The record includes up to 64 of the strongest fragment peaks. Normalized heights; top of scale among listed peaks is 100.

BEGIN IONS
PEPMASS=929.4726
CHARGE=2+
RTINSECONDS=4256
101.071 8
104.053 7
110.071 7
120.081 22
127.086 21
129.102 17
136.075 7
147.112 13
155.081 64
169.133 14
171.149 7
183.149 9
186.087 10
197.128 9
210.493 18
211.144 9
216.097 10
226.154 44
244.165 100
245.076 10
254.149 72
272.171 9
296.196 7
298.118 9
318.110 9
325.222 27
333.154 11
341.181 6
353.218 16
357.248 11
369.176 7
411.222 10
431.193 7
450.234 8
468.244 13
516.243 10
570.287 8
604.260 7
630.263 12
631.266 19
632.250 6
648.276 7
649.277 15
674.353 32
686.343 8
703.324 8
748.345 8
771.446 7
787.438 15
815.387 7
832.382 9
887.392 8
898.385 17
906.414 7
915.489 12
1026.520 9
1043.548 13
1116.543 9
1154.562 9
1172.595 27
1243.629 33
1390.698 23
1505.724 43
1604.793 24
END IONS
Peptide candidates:
* GPVVDFAEQQIGMEIPK | 0.99
Molecular formula: C83H132N20O26S | Precursor mass error: -1.9 ppm | Intensity explained: 73% | Bond coverage: 13 of 16 | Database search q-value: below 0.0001 | Neutral mass: 1856.931 Da | Order taken from the database: G1-P2, G12-E14
Assignments: Imm-Q at 101.071, Imm-M at 104.053, Imm-F at 120.081, a2+ at 127.086, y1-H2O+ at 129.102, y1+ at 147.112, b2+ at 155.081, internal PV-CO at 169.133, internal IP-CO at 183.149, internal PV at 197.128, internal IP at 211.144, a3+ at 226.154, y2+ at 244.165, b3+ at 254.149, internal PVV at 296.196, internal GME at 318.110, a4+ at 325.222, b4+ at 353.218, y3+ at 357.248, internal PVVD at 411.222, internal IGME at 431.193, b5-H2O+ at 450.234, b5+ at 468.244, y6+ at 674.353, b7+ at 686.343, y7+ at 787.438, b8+ at 815.387, y8+ at 915.489, y9-NH3+ at 1026.520, y9+ at 1043.548, y10+ at 1172.595, y11+ at 1243.629, y12+ at 1390.698, y13+ at 1505.724, y14+ at 1604.793

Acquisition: Origin (species): Actinia fragacea. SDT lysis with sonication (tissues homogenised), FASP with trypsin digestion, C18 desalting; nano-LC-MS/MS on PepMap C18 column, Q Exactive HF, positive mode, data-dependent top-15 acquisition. Conditions of this sample: material: nematocysts; extract: SDT buffer protein extract, trypsin digest. Cleavage enzyme: trypsin. The instrument used was Q Exactive HF.